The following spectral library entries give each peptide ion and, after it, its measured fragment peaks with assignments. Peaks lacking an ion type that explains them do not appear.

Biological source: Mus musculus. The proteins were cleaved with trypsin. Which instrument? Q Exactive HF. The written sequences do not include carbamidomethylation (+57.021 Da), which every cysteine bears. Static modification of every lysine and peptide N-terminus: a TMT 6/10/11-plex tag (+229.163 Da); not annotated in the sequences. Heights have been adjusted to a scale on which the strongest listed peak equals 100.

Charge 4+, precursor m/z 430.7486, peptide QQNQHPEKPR
101.072	13	immonium Q
110.072	100	immonium H
112.087	16	immonium R-NH3
158.093	26	y1-NH3
175.119	50	y1
230.171	63	intact tag
255.146	6	y2-NH3
272.173	9	y2
315.219	10	y3 2+
330.234	11	a1
358.229	37	b1
379.740	9	y4 2+
419.755	8	y5-NH3 2+
426.245	4	precursor-H2O 4+
428.267	77	y5 2+
458.294	4	a2
486.289	24	b2
552.312	4	y7-NH3 2+
572.336	4	a3
584.364	4	int PEK
600.330	24	b3
629.431	3	y3
728.390	16	b4
855.526	11	y5
Conf.: 99%

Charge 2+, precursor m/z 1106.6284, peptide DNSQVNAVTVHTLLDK
110.072	19	immonium H
230.171	100	intact tag
345.197	16	b1
376.276	100	y1
459.242	7	b2
491.305	11	y2
518.279	7	a3
546.273	12	b3
604.389	12	y3
646.337	13	a4
674.332	29	b4
717.473	9	y4
745.407	7	a5
773.401	15	b5
818.522	10	y5
859.448	5	a6
887.442	19	b6
930.485	5	a7
955.581	12	y6
958.481	18	b7
1029.553	5	a8
1057.549	12	b8
1140.595	5	b9-H2O
1158.600	6	b9
Conf.: 99%

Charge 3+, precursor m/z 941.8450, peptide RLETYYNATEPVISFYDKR
136.076	46	immonium Y
169.134	26	int PV-CO
175.119	27	y1
197.129	23	int PV
230.170	100	intact tag
266.693	65	y2 2+
386.272	14	b1
446.758	11	b5 2+
515.351	19	y2-NH3
528.290	17	b6 2+
532.378	71	y2
585.312	71	b7 2+
611.373	12	b3-NH3
620.831	34	b8 2+
628.400	10	b3
662.349	25	b9-H2O 2+
671.357	12	b9 2+
677.391	31	y9 2+
712.420	18	b4-NH3
726.871	11	b10-H2O 2+
735.877	11	b10 2+
793.440	7	y4-NH3
810.468	9	y4
864.515	11	a5
875.484	21	b5-NH3
892.512	11	b5
1038.547	9	b6-NH3
1044.568	27	y6
1055.577	11	b6
1157.655	16	y7
1169.621	15	b7
1212.657	10	a8
1240.657	9	b8
1256.729	7	y8
1336.752	9	y9-NH3
1353.775	34	y9
1442.750	21	a10
1470.746	15	b10
Conf.: 99%